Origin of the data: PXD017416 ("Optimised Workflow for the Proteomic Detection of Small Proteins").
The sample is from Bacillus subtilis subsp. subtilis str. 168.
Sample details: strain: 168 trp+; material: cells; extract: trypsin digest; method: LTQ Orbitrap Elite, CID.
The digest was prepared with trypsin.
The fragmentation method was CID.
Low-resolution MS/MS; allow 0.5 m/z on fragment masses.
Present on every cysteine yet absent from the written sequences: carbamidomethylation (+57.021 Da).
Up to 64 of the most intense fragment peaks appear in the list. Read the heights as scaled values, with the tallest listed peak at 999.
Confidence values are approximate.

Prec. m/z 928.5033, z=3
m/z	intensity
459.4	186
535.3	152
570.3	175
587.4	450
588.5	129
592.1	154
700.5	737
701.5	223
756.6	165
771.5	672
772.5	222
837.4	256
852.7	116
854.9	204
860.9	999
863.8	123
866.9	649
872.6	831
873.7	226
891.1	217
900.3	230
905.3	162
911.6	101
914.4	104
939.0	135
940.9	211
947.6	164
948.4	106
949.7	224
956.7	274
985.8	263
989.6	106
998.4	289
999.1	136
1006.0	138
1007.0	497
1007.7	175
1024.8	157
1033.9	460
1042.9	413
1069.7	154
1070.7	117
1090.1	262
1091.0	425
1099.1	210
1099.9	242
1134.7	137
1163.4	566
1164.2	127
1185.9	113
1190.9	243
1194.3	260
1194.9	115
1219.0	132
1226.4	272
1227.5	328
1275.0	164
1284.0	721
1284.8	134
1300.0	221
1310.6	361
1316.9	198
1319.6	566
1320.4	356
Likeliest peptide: SVPNPPENHAVILVDDTLTALQQLAK (0.90)
Elemental formula: C123H203N33O40 | Monoisotopic mass: 2782.4865 Da | Precursor mass error: +0.6 ppm | Intensity explained: 55% | Cleavages seen: 11 of 25 | Organism: Bacillus subtilis
Identified fragments:
459.4	186	y4
535.3	152	n/a
570.3	175	n/a
587.4	450	y5
588.5	129	y5 isotope
592.1	154	n/a
700.5	737	y6
701.5	223	y6 isotope
756.6	165	n/a
771.5	672	y7
772.5	222	y7 isotope
837.4	256	n/a
852.7	116	n/a
854.9	204	n/a
860.9	999	n/a
863.8	123	n/a
866.9	649	y24^3+
872.6	831	y8
873.7	226	y8 isotope
891.1	217	b17-H2O^2+
900.3	230	b17^2+
905.3	162	n/a
911.6	101	n/a
914.4	104	n/a
939.0	135	n/a
940.9	211	n/a
947.6	164	b18-H2O^2+
948.4	106	n/a
949.7	224	n/a
956.7	274	b18^2+
985.8	263	y9
989.6	106	n/a
998.4	289	n/a
999.1	136	n/a
1006.0	138	n/a
1007.0	497	b19^2+
1007.7	175	n/a
1024.8	157	n/a
1033.9	460	b20-H2O^2+
1042.9	413	b20^2+
1069.7	154	y10-NH3
1070.7	117	y10-NH3 isotope
1090.1	262	n/a
1091.0	425	n/a
1099.1	210	b21^2+
1099.9	242	n/a
1134.7	137	n/a
1163.4	566	b22^2+
1164.2	127	n/a
1185.9	113	n/a
1190.9	243	n/a
1194.3	260	n/a
1194.9	115	n/a
1219.0	132	n/a
1226.4	272	n/a
1227.5	328	b23^2+
1275.0	164	n/a
1284.0	721	b24^2+
1284.8	134	n/a
1300.0	221	n/a
1310.6	361	n/a
1316.9	198	y12
1319.6	566	b25^2+
1320.4	356	n/a